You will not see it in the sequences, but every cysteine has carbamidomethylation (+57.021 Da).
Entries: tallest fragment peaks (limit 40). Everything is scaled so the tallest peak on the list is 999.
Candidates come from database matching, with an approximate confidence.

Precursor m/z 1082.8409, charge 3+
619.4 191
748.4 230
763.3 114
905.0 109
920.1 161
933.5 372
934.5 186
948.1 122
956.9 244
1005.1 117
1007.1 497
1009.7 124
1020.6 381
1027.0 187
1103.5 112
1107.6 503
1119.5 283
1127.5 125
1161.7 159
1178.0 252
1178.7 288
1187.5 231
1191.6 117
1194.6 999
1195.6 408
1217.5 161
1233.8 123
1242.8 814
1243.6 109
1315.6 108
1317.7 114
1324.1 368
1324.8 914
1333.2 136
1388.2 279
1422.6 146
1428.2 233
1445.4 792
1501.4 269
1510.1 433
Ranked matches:
#1 DIENQYETQITQIE(-h2o)HEVSSSGQEVQSSAK (0.45)
#2 DIENQYETQIT(-h2o)QIEHEVSSSGQEVQSSAK (0.20)
#3 DIENQYETQITQIEHE(-h2o)VSSSGQEVQSSAK (0.20)
The peaks do not settle the modification site.
Organism: Homo sapiens
Labelled peaks, assuming the first:
| m/z | ion |
|---|---|
| 1194.6 | y12 |
| 1242.8 | y23(2+) |
| 1445.4 | y26(2+) |
| 1107.6 | y11 |
| 1007.1 | y19(2+) |
| 1510.1 | y27(2+) |
| 1195.6 | y12 iso1 |
| 1020.6 | y10 |
| 933.5 | y9 |
| 1324.1 | y24(2+) |
| 1388.2 | y25(2+) |
| 956.9 | y18(2+) |
| 1428.2 | b25(2+) |
| 748.4 | y7 |
| 619.4 | y6 |
| 1027.0 | b17(2+) |
| 934.5 | y9 iso1 |
| 1422.6 | y14 |
| 1127.5 | y21(2+) |
| 1233.8 | y23-H2O(2+) |
| 1317.7 | b11-H2O |
| 763.3 | b6 |
| 1103.5 | b9-H2O |

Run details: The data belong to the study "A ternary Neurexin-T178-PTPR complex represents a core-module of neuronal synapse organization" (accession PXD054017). The study's record names Mus musculus and Rattus norvegicus. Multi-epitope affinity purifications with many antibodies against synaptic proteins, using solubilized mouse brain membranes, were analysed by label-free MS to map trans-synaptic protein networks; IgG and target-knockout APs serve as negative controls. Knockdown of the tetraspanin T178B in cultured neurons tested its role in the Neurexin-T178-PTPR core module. Protein cleavage by trypsin. The fragment scans are low resolution (about ±0.5 m/z).